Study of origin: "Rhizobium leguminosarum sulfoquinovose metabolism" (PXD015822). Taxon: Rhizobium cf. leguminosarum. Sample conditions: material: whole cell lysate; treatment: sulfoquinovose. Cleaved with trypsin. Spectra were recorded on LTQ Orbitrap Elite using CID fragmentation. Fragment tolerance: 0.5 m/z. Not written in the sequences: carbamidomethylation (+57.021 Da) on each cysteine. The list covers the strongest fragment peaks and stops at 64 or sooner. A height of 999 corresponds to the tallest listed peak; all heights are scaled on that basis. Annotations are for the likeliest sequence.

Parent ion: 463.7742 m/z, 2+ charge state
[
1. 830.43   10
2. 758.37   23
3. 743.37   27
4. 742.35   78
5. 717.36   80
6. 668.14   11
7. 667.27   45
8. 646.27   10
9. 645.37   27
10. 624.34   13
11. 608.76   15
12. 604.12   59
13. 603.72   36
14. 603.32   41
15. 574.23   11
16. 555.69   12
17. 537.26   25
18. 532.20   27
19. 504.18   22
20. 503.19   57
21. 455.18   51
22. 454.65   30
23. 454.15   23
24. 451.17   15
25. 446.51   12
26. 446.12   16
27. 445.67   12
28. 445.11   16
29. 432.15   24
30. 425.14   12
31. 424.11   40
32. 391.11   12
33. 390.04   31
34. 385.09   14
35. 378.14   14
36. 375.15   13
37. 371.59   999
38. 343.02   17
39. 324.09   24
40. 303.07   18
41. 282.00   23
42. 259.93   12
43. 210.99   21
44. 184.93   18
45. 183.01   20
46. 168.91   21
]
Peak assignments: 390.04 y3 +SQR; 503.19 y4 +I; 645.37 y6 +AA; 742.35 y7 +P; 371.59 y7^2+; 282.00 b3 +ALP; 424.11 b5 +AA; 537.26 b6 +I; 454.65 prec-18^2+; 425.14 b5 isotope; 504.18 y4 isotope; 646.27 y6 isotope; 743.37 y7 isotope
Hits:
1) ALPAAISQR [confident, 99%]
Mods: none
Chemical formula: C40H71N13O12
Error: -0.7 ppm
Bonds covered: 4 of 8
Residues whose order the peaks leave open: A1-L2, S7-R9